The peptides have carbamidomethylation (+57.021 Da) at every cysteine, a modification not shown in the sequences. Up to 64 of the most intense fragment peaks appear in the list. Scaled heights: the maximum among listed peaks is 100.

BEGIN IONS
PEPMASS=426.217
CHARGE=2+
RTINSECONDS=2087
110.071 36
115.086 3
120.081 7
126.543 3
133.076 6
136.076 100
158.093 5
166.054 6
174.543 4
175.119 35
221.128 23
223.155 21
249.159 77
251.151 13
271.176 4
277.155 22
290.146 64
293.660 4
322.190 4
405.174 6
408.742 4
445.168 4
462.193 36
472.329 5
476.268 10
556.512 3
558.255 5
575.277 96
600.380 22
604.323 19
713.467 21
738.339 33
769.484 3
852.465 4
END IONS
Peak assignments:
y1 175.119
y2 290.146
y3 405.174
y4 462.193
y5 575.277
y6 738.339
b2 277.155
y1-NH3 158.093
y4-NH3 445.168
y5-NH3 558.255
a2 249.159
immonium Y 136.076
Suggested sequence: LYLGDDR
How sure: very strong, 99%
Monoisotopic mass: 850.4185 Da
Explained intensity: 68%
Source protein: Guanine deaminase (GDA, Q9Y2T3)
Location: 429-435
Protein's organism: Homo sapiens
Residues whose order the peaks leave open: none

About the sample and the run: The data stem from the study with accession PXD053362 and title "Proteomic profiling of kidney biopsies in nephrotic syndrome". Sample: Homo sapiens. Recorded for this sample: material: laser-microdissected kidney biopsy tissue (FFPE); clinical group: idiopathic nephrotic syndrome. Protein cleavage by trypsin. Which instrument and fragmentation? Orbitrap Exploris 480 and HCD.